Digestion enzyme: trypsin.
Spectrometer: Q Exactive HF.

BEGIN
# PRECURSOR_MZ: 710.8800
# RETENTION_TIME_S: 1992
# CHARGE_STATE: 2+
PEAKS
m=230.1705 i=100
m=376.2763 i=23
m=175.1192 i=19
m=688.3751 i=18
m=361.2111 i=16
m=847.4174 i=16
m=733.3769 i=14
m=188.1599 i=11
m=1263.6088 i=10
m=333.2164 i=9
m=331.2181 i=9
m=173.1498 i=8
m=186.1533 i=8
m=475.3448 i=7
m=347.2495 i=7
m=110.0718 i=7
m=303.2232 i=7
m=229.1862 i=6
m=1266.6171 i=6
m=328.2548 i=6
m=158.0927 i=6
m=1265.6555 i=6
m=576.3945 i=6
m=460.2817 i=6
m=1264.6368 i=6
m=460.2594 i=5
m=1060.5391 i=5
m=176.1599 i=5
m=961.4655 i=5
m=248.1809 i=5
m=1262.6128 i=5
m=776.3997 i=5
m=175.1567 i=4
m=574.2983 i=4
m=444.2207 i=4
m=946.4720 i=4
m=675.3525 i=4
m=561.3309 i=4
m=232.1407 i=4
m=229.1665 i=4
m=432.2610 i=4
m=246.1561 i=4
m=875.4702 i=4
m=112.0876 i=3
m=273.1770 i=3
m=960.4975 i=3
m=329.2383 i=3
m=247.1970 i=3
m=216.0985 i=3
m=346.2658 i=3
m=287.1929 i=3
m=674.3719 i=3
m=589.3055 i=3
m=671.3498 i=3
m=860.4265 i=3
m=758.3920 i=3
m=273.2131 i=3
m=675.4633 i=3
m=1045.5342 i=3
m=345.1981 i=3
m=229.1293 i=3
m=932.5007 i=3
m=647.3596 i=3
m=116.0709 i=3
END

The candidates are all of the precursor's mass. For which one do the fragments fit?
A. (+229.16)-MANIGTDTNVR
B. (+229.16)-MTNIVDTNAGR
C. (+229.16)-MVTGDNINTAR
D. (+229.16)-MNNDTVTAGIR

Select C ((+229.16)-MVTGDNINTAR).

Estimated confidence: 99%
Peak identities: 230.1705 [intact tag], 175.1192 [y1], 688.3751 [y6], 361.2111 [b1], 847.4174 [b6], 733.3769 [b5], 333.2164 [a1], 158.0927 [y1-NH3], 460.2817 [b2], 1060.5391 [y10], 961.4655 [y9], 444.2207 [y4-NH3], 561.3309 [b3], 246.1561 [y2], 112.0876 [Imm-R-NH3], 960.4975 [b7], 671.3498 [y6-NH3], 860.4265 [y8], 229.1293 [y2-NH3]